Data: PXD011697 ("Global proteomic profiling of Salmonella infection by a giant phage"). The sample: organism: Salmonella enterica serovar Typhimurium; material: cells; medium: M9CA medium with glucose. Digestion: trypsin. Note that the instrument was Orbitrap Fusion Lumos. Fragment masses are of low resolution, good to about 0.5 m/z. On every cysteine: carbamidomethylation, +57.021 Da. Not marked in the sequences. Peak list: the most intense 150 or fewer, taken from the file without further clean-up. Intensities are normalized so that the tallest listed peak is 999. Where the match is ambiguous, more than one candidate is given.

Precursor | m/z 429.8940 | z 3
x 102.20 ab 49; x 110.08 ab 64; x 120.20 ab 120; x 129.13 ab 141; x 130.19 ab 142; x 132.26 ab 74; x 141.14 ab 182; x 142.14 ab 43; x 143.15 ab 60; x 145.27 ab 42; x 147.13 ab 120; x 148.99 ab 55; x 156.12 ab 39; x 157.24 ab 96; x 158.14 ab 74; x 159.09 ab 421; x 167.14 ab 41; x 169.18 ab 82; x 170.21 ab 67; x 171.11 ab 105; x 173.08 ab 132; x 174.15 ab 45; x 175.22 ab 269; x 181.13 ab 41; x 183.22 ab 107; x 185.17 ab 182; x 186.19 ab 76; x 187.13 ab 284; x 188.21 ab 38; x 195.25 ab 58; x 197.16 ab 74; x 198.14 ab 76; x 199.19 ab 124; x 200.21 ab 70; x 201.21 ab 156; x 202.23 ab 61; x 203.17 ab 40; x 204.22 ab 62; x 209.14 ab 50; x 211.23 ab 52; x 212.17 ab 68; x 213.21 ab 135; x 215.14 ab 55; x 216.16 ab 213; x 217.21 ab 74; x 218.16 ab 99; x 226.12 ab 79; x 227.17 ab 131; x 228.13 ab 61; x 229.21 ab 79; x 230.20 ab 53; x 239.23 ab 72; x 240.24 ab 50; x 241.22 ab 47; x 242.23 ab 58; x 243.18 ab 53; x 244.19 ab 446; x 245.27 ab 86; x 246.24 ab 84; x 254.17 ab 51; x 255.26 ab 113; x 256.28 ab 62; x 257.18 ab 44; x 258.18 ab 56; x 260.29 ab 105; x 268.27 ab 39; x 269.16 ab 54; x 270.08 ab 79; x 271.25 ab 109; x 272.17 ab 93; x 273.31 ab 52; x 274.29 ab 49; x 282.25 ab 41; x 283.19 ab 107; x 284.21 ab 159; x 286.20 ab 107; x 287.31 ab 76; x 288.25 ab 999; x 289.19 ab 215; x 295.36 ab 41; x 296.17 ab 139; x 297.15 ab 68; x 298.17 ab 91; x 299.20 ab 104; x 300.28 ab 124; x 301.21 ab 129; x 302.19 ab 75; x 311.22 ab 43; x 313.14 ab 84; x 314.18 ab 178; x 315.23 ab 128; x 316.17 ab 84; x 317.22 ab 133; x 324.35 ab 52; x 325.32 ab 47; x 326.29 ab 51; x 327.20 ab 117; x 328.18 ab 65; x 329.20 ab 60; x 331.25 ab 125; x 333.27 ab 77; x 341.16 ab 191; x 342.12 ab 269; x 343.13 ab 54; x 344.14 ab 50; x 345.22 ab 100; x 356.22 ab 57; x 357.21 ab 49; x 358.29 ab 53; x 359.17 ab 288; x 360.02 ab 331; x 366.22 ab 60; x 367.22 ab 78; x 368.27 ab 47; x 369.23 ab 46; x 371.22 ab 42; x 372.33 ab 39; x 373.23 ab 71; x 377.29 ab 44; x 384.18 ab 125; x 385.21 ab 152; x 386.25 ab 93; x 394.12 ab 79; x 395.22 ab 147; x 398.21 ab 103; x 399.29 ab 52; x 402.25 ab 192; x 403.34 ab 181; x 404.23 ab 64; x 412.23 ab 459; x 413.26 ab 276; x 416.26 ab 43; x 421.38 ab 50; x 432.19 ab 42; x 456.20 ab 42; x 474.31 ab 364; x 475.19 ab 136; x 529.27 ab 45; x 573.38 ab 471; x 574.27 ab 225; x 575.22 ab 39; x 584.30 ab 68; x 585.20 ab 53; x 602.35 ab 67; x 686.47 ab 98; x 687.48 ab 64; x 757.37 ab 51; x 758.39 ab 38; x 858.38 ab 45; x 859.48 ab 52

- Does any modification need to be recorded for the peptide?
  No, nothing to report.

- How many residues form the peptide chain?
  Residues: 12.

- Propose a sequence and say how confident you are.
  GEGWTAIVADLR
Probability: 99%

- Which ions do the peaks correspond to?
  y2 288.25
y5 573.38
b4-H2O 412.23
b3 244.19
y4 474.31
b2 187.13
y1 175.22
y5 isotope 574.27
a3 216.16
a4 402.25
y4 isotope 475.19
y2-NH3 271.25
y6 686.47
b6 602.35

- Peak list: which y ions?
  y1, y2, y4, y5 and y6.

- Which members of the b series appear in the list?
  b2, b3 and b6.

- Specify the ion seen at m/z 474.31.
  The peak at m/z 474.31 is the ion y4, which here means the last 4 residues (ADLR), charge 1+.